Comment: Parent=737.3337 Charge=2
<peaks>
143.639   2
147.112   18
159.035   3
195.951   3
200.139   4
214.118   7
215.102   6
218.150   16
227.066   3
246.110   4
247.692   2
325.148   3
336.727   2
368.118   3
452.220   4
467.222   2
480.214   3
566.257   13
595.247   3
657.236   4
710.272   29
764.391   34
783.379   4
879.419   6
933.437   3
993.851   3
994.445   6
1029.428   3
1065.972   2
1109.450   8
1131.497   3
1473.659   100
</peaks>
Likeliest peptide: (fo)-VSQHDDPTSNFAK
ID confidence: 0.60
Alternative assignments: VS(fo)QHDDPTSNFAK (prob. 0.25)
Same sequence; the site is what is uncertain.
Measured neutral mass: 1472.653 Da
Peak annotations for the first candidate:
ion	m/z
prec+	1473.659
y7+	764.391
b6+	710.272
y1+	147.112
y2+	218.150
y10++	566.257
b10+	1109.450
b2+	215.102
y9+	994.445
y8+	879.419
y2-H2O+	200.139
b5+	595.247
y10+	1131.497
b4+	480.214
int HDD	368.118
b3-H2O+	325.148

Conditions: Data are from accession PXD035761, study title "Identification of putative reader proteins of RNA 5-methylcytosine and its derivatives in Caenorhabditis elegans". Taxon: Caenorhabditis elegans. Protease: trypsin. Mass spectrometer used: Q Exactive. Fragment m/z values are singly charged equivalents where a charge could be assigned, and as recorded otherwise.